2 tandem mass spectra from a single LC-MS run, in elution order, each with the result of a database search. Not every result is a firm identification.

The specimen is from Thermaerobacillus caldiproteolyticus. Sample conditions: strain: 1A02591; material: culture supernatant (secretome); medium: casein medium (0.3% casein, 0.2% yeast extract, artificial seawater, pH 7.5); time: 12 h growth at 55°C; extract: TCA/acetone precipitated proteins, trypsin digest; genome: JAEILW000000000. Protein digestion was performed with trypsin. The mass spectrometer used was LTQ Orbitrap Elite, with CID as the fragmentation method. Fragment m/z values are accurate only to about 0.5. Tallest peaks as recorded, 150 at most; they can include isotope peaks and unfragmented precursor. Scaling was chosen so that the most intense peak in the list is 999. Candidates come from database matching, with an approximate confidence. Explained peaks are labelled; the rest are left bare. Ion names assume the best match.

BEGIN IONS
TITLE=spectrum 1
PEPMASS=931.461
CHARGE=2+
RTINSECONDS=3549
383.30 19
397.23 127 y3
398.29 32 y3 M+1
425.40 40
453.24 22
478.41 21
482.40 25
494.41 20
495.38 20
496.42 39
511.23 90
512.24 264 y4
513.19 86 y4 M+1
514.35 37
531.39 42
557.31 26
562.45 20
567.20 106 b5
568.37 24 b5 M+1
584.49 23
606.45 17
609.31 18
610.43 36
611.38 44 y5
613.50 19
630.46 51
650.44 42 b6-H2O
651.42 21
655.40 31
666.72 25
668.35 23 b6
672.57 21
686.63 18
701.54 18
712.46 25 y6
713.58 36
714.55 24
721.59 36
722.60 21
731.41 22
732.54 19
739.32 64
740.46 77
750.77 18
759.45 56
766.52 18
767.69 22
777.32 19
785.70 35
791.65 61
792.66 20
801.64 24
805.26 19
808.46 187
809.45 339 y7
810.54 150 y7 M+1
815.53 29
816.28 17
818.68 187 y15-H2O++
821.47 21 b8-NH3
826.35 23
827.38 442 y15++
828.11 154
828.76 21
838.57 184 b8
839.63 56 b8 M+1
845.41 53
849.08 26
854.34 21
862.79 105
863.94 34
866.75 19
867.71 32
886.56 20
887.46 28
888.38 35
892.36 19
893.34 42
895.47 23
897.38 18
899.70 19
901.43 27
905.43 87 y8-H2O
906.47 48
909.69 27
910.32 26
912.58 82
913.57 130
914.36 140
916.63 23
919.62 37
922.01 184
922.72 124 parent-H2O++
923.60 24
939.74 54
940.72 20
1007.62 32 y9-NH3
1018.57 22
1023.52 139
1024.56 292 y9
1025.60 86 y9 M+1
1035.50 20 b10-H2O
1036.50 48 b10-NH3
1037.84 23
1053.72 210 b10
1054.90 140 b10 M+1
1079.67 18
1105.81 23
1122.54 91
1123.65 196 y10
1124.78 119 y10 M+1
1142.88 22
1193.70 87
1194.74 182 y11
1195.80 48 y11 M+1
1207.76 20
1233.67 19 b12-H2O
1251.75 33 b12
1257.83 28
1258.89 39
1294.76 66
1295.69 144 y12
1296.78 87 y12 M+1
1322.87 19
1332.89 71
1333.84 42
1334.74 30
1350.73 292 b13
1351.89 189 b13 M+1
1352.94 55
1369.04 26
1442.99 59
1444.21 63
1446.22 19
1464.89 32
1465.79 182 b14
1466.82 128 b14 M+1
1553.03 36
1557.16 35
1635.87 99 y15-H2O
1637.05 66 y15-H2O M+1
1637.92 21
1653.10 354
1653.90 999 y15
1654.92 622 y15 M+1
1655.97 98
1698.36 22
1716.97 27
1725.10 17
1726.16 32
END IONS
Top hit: HAPNFTAVTNPTVN[+0.9840]SYK [95%]

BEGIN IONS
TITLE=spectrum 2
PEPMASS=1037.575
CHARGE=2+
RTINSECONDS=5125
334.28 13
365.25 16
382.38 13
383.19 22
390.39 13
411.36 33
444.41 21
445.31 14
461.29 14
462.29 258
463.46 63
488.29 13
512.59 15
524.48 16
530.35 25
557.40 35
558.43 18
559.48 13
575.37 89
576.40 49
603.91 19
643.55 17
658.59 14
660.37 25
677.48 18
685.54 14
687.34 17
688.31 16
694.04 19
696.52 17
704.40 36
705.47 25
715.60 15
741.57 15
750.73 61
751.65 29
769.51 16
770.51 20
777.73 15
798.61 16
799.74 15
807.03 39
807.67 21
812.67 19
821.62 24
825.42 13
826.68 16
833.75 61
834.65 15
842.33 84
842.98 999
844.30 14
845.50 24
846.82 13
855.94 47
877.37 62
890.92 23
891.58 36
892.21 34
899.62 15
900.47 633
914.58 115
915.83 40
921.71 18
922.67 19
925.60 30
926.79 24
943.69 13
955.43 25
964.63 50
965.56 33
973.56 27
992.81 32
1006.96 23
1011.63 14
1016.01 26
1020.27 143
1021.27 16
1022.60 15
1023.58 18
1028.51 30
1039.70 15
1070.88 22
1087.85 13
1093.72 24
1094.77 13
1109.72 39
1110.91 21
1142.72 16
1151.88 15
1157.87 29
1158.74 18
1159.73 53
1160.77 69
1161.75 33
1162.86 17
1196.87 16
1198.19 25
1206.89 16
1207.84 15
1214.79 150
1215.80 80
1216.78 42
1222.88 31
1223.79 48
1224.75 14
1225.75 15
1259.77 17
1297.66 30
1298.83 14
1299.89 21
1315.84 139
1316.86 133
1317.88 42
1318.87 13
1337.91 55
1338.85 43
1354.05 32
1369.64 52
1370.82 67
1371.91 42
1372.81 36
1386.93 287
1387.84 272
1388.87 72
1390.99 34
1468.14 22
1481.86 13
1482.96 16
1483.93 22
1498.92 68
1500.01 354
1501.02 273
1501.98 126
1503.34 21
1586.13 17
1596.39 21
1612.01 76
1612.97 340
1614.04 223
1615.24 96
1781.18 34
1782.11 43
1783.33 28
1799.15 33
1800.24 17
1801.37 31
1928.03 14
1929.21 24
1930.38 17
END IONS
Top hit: not identified